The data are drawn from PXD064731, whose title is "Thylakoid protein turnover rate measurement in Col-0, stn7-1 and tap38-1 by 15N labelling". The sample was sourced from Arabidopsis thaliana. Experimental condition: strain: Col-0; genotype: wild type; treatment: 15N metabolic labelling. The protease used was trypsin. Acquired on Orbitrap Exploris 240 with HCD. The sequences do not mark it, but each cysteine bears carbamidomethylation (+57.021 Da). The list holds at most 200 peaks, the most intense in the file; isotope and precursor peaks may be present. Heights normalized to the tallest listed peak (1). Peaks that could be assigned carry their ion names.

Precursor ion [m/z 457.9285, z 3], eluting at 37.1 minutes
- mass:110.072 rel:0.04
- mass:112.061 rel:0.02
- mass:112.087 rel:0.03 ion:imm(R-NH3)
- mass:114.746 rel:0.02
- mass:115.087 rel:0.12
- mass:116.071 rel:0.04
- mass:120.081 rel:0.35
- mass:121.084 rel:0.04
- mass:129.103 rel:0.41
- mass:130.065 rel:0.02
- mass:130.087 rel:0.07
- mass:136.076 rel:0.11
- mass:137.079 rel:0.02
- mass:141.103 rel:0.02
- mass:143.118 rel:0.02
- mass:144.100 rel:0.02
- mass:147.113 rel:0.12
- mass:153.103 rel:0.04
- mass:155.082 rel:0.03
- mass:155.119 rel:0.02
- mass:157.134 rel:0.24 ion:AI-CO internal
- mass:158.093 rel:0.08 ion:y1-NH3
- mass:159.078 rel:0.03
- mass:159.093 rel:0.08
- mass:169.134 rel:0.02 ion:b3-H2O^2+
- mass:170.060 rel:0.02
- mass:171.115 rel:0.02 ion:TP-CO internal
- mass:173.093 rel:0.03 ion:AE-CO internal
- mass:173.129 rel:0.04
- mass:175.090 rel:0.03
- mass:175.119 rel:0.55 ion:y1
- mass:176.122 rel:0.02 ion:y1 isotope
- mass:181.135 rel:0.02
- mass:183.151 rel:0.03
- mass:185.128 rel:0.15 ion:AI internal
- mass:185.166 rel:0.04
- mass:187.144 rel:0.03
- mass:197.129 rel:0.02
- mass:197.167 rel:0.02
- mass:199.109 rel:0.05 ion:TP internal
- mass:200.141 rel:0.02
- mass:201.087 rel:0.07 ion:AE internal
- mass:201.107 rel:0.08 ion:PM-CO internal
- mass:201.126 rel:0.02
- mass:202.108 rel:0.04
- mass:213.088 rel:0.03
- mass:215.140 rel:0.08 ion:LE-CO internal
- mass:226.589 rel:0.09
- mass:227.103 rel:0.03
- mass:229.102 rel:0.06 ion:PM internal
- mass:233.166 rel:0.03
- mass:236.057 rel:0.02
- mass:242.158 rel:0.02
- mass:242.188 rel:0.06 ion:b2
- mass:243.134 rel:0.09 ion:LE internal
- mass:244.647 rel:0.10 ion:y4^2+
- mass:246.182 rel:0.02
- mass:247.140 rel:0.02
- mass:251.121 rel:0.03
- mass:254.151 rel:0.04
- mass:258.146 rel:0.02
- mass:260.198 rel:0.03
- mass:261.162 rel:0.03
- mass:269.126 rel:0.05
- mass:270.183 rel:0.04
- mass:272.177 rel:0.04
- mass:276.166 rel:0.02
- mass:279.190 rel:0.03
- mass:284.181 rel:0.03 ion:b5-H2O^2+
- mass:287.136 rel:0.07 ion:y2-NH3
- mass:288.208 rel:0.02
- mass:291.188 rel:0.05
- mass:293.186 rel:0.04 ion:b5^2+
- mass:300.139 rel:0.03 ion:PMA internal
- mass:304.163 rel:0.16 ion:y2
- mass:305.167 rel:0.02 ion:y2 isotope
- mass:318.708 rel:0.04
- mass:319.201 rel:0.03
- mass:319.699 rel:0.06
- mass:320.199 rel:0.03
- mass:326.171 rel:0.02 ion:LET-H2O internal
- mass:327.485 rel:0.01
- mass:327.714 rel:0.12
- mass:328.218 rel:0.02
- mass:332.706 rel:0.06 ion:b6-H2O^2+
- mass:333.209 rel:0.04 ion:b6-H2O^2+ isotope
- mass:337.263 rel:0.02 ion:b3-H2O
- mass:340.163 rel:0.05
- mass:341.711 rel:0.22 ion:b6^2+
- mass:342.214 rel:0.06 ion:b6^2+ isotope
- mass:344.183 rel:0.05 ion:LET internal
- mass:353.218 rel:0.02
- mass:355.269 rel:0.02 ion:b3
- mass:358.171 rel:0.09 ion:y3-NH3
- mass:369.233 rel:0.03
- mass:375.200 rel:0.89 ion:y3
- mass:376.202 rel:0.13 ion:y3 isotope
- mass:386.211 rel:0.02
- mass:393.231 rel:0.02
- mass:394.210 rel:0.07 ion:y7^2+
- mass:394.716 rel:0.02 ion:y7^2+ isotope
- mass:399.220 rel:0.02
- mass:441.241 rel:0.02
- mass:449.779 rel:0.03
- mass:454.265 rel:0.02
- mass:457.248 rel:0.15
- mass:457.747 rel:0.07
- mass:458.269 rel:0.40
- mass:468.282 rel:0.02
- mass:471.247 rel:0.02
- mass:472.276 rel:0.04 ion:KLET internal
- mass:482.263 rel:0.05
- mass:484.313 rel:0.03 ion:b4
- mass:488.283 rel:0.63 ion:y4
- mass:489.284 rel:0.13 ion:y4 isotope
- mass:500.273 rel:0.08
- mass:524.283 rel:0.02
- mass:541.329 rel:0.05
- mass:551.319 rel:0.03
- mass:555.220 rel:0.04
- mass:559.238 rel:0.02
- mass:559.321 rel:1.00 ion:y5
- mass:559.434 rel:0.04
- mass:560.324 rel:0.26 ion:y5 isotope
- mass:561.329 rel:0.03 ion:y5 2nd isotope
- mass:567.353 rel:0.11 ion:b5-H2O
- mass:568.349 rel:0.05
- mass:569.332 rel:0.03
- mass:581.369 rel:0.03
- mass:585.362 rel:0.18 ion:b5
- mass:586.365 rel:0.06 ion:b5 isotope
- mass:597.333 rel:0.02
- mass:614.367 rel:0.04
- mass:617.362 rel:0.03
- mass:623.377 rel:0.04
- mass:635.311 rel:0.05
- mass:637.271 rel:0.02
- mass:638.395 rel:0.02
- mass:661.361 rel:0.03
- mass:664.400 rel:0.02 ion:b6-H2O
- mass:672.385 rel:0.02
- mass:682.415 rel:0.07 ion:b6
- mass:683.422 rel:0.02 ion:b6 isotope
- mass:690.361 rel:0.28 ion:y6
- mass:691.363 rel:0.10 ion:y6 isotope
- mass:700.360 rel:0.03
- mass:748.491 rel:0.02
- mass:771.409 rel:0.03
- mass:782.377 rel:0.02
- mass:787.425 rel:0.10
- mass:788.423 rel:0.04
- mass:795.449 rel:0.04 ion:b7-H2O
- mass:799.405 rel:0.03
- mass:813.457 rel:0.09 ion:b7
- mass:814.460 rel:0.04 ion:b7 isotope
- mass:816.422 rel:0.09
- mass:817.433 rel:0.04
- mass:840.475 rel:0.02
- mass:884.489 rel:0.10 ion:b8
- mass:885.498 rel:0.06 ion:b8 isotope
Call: LKLETPMAIAER, probability 95%
PTMs: none
Molecular formula: C60H106N16O18S
Precursor error: +3.3 ppm
Matched intensity: 59%
Bond coverage: 10 of 11
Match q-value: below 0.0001
Measured neutral mass: 1370.764 Da
Residues whose order the peaks leave open: L1-K2